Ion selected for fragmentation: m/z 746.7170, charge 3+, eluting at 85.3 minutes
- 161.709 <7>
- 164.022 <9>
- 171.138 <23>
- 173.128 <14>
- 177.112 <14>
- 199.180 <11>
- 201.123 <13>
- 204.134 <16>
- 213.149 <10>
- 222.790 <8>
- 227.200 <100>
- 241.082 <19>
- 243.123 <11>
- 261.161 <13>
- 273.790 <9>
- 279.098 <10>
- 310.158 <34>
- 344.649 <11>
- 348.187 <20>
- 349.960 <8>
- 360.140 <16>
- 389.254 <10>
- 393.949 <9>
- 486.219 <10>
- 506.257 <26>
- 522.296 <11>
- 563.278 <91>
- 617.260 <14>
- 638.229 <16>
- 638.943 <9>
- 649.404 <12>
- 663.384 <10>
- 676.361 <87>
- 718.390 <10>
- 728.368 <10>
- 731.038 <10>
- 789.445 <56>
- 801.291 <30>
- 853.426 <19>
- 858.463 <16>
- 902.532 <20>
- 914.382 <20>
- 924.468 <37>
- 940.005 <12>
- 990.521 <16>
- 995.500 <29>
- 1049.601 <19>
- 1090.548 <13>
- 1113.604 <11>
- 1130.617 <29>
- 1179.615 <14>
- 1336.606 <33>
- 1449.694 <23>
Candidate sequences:
#1 (+42.01)-SETYDYLFKFLIIGSAGSGK, 0.99
Bond coverage: 14 of 19
Residues whose order the peaks leave open: S1-E2, F8-K9, S15-A16, G17-S18, G19-K20
Peak labels:
y2 204.134
b2-H2O 241.082
int. LF 261.161
int. YD 279.098
y4 348.187
b3 360.140
int. LFK 389.254
y6 506.257
y7 563.278
b5 638.229
y8 676.361
y9 789.445
b6 801.291
y16^2+ 858.463
y10 902.532
b7 914.382
y17^2+ 940.005
y18^2+ 990.521
y11 1049.601
b10 1336.606
b11 1449.694

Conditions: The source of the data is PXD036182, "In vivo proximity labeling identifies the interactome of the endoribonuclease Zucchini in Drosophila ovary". The material is from Drosophila melanogaster. Ovaries lysed in SDS, acetone precipitated, urea denatured, reduced, alkylated, trypsin digested; biotinylated peptides enriched on streptavidin beads and eluted with acetonitrile/TFA; label-free LC-MS/MS on Orbitrap Eclipse. The enzyme used for digestion was trypsin. The measurements used Orbitrap Eclipse as the mass spectrometer and HCD for fragmentation.